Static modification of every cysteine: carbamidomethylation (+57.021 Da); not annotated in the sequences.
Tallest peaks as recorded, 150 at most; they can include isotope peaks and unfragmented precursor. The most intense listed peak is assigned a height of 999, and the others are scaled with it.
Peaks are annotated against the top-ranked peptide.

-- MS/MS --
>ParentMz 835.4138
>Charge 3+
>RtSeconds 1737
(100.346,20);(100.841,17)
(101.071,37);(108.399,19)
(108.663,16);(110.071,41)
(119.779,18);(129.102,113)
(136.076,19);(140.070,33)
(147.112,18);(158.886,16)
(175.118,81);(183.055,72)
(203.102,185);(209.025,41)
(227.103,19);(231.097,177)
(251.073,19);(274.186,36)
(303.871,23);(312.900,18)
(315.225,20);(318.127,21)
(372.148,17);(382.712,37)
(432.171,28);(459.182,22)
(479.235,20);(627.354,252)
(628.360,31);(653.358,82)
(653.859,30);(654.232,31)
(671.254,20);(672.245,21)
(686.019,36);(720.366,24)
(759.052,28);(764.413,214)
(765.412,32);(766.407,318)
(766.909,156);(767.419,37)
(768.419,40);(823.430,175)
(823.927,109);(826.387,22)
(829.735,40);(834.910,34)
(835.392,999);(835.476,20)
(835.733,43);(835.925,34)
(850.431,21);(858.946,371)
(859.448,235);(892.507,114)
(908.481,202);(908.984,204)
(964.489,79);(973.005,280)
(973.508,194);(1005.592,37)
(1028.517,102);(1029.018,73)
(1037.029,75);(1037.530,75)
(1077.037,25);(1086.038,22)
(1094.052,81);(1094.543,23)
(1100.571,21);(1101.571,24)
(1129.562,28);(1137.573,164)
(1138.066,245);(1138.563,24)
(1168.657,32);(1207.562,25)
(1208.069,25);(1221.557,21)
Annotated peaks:
y1 +R: 175.12
y5: 627.35
y6 +H: 764.41
y6^2: 382.71
y7 +K: 892.51
y8 +I: 1005.59
y9 +Y: 1168.66
y10^2 +H: 653.36
y12^2 +PE: 766.41
y13^2 +N: 823.43
y14^2 +A: 858.95
y15^2 +V: 908.48
y16^2 +E: 973.01
y17^2 +Q: 1037.03
y18^2 +N: 1094.05
y19^2 +S: 1137.57
b2 +TE: 231.10
b3 +S: 318.13
b4 +N: 432.17
y14-NH3^2: 850.43
y16-NH3^2: 964.49
y17-NH3^2: 1028.52
b6-H2O: 671.25
b6-NH3: 672.25
a2: 203.10
precursor-NH3^3: 829.74
PE internal: 227.10
NQE internal: 372.15
ESNQ internal: 459.18
immonium Q: 101.07
immonium H: 110.07
immonium Y: 136.08
y5 isotope: 628.36
y10^2 isotope: 653.86
y6 isotope: 765.41
y12^2 isotope: 766.91
y13^2 isotope: 823.93
y14^2 isotope: 859.45
y15^2 isotope: 908.98
y16^2 isotope: 973.51
y17-NH3^2 isotope: 1029.02
y17^2 isotope: 1037.53
y19^2 isotope: 1138.07
y19^2 2nd isotope: 1138.56
Peptide: TESNQEVANPEHYIKHPLQNR, 0.99
PTMs: none
Formula: C107H166N34O36
Precursor error: -0.3 ppm
Matched intensity: 70%
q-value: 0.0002
Protein match: Eukaryotic translation initiation factor 4E (EIF4E, P06730)
Location: 22-42
Protein's organism: Homo sapiens
Precursor neutral mass: 2503.220 Da

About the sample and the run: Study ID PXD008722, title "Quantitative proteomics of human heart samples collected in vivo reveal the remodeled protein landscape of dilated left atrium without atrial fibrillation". The origin of the sample is Homo sapiens. The digesting enzyme was trypsin. Spectra were acquired by HCD fragmentation; the instrument was Q Exactive.